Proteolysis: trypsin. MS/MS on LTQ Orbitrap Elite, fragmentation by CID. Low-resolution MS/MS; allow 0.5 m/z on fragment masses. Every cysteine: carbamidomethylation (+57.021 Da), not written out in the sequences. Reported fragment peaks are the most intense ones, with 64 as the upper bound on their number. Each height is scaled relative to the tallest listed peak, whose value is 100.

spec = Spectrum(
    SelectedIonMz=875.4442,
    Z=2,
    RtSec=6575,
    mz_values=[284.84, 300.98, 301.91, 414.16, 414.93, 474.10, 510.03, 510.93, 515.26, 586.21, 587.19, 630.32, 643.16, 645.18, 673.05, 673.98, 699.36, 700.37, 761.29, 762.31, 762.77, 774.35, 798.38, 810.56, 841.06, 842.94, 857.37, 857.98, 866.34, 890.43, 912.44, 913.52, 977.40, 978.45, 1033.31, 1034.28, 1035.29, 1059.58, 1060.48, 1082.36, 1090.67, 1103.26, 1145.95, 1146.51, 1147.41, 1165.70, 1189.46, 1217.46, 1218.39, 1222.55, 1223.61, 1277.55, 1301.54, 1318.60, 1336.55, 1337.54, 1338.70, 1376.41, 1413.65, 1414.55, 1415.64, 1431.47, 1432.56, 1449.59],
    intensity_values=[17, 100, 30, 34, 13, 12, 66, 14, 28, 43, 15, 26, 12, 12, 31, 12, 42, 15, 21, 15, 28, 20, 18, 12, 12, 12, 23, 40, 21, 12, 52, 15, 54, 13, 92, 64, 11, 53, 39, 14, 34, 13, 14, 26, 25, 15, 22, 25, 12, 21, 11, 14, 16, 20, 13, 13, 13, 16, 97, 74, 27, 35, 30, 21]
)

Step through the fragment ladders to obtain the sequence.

From precursor m/z 875.4442 and charge 2+, the neutral mass comes to 1748.874 Da.

The y series goes from the C-terminus, and its starting value is water plus a proton (19.018):
y? 300.98: +281.96 = a gap, left open
y? 414.16: +113.18 = L/I
y? 515.26: +101.10 = T
y? 586.21: +70.95 = A
y? 699.36: +113.15 = L/I
y? 798.38: +99.02 = V
y? 912.44: +114.06 = N
y? 1059.58: +147.14 = F
y? 1222.55: +162.97 = Y
y? 1337.54: +114.99 = D
Beyond the last y ion, up to the whole peptide (MH+): 412.34 = a gap, left open

b series, reading in from the N-terminus, initial value a proton (1.007):
b? 1336.55: +1335.54 = a gap, left open
b? 1449.59: +113.04 = L/I
Step from the final b ion to the whole peptide (MH+ - H2O): 282.28 = a gap, left open

That gives <gap 412.34>DYFNVLATL<gap 281.96>; these steps do not settle the rest. L stands for leucine or isoleucine, which have the same mass.

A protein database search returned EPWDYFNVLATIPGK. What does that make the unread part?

412.34 = EPW (calculated 412.175)
281.96 = PGK (calculated 282.169)
Its calculated mass is 1748.877 Da, and the precursor gives 1748.874.

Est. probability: 99%
Peak labels:
y3 300.98
y4 414.16
y5 515.26
y6 586.21
y7 699.36
y8 798.38
y9 912.44
y10 1059.58
y11 1222.55
y12 1337.54
b11 1336.55
b12 1449.59
b4-H2O 510.03
b8-H2O 1033.31
b9-H2O 1146.51
b10-H2O 1217.46
b11-H2O 1318.60
prec-H2O^2+ 866.34
b4-H2O isotope 510.93
y6 isotope 587.19
y7 isotope 700.37
y9 isotope 913.52
b8-H2O isotope 1034.28
y10 isotope 1060.48
b10-H2O isotope 1218.39
y11 isotope 1223.61
y12 isotope 1338.70